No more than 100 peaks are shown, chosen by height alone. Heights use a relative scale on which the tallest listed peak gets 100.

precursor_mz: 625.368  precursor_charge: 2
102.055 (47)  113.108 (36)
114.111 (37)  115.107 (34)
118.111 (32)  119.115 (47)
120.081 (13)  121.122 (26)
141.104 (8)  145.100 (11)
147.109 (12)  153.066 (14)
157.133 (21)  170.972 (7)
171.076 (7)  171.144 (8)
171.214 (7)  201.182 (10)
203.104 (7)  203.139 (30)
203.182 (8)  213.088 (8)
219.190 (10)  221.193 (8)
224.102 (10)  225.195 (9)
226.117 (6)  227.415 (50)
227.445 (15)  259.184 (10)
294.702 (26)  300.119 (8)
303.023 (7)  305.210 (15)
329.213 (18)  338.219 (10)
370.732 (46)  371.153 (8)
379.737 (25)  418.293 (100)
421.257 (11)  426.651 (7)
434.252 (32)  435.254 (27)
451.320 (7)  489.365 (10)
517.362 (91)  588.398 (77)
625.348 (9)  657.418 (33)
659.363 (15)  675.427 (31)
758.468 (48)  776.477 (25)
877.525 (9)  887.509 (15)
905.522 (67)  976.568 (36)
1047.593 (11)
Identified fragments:
418.293 → b1
517.362 → b2
588.398 → b3
905.522 → b6
758.468 → b5-H2O
119.115 → reporter ion
114.111 → reporter ion
976.568 → b7
113.108 → reporter ion
115.107 → reporter ion
657.418 → b4-H2O
118.111 → reporter ion
675.427 → b4
203.139 → y2
121.122 → reporter ion
776.477 → b5
887.509 → b6-H2O
305.210 → intact tag
1047.593 → b8
489.365 → a2
877.525 → a6
Best hit: (+304.21)-LVASTQ(+0.98)AALA, 99%
Matched intensity: 59%; Backbone bonds with an ion: 8 of 9; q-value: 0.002; Residues whose order the peaks leave open: L9-A10

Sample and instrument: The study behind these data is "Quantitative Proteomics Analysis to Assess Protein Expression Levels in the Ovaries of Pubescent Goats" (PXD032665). Source species: Capra hircus. Sample conditions: strain: Anhui white goat; material: ovary; itraq mix: prepubertal and pubertal ovaries. Proteins were digested with trypsin. Instrument: Q Exactive HF.